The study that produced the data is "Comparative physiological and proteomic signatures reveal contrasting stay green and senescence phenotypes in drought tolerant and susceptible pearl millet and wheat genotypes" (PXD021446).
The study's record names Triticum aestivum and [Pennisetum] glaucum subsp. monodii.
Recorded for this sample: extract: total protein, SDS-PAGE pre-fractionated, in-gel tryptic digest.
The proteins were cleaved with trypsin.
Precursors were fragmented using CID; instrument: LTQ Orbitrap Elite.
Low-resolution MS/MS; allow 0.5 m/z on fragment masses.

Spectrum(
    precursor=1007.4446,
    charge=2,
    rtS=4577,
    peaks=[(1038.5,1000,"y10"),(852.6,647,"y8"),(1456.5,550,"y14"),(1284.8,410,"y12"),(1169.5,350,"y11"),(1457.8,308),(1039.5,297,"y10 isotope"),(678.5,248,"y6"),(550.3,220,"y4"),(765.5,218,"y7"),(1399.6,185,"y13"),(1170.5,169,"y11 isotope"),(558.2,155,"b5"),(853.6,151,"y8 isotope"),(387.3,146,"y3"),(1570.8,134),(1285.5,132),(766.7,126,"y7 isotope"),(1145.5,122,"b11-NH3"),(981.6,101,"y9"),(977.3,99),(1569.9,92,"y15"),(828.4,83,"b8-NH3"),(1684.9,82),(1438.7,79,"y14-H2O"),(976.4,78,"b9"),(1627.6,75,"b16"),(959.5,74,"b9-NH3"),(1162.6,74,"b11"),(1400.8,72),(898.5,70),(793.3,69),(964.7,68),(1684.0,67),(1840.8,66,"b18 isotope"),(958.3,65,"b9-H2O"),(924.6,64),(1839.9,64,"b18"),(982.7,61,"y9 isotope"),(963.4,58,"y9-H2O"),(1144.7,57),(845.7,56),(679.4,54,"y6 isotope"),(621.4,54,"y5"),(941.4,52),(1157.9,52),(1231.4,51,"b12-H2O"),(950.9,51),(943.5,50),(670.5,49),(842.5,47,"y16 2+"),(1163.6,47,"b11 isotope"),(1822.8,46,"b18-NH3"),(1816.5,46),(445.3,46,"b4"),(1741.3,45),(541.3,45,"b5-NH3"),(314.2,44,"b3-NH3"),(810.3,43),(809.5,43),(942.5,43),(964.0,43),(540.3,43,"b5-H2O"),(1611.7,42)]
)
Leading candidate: NSENLGDDMGESSGAYIVR
Chance of being right: 0.99
Mods: none | Molecular formula: C81H128N24O34S | Calculated mass: 2012.8745 Da | Mass error: +0.0 ppm | Bond coverage: 15 of 18 | Observed mass: 2012.875 Da